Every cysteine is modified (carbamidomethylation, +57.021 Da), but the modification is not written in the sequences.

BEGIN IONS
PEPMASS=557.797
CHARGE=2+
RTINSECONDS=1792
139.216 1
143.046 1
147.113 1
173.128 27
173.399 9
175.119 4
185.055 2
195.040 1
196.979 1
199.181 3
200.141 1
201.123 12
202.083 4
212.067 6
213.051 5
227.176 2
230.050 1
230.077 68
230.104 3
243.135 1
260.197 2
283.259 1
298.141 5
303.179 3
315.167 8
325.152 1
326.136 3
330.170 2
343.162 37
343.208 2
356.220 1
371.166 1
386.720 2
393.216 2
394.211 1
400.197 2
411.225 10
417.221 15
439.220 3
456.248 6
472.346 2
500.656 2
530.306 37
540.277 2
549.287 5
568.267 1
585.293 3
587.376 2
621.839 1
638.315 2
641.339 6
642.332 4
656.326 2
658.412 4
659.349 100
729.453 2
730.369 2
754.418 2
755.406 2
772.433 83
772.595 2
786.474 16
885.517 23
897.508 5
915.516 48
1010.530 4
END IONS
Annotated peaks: y1+ 175.119 | y2+ 303.179 | y3+ 417.221 | y4+ 530.306 | y5+ 659.349 | y6+ 772.433 | y6++ 386.720 | y7+ 885.517 | b2+ 230.077 | b3+ 343.162 | b4+ 456.248 | b5+ 585.293 | y3-NH3+ 400.197 | y5-H2O+ 641.339 | y6-H2O+ 754.418 | y6-NH3+ 755.406 | b2-H2O+ 212.067 | b2-NH3+ 213.051 | b3-H2O+ 325.152 | b3-NH3+ 326.136 | b4-NH3+ 439.220 | b5-NH3+ 568.267 | a2+ 202.083 | a3+ 315.167 | precursor-NH3++ 549.287 | int(LL-CO) 199.181 | int(LL) 227.176 | int(LE) 243.135 | int(LLE) 356.220
Matches:
1. DNLLELNQR (0.99)
Intensity explained: 70%
Backbone bonds with an ion: 7 of 8
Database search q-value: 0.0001
Taxon: Ferrimicrobium acidiphilum
Neutral mass: 1113.579 Da
Order not shown by the fragments: D1-N2
Likely also present: TVEGAADLVIK, 2+, precursor 558.32. Ions: y1+ 147.113 | b2+ 201.123 | y2+ 260.197 | y5+ 587.376 | y6+ 658.412 | y7+ 729.453 | y8+ 786.474 | y9+ 915.516

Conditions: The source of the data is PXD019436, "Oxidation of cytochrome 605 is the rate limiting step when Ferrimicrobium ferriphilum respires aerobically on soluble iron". Organism of origin: Ferrimicrobium acidiphilum DSM 19497. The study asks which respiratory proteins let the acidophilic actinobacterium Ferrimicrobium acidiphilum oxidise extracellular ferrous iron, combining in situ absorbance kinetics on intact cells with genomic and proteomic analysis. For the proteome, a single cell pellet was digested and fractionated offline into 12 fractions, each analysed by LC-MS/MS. The sample: run type: fraction series; strain: DSM 19497; material: cells; fraction: basic reverse phase fraction 06. Digestion was done with trypsin. How were the spectra acquired? On Orbitrap Fusion, using HCD.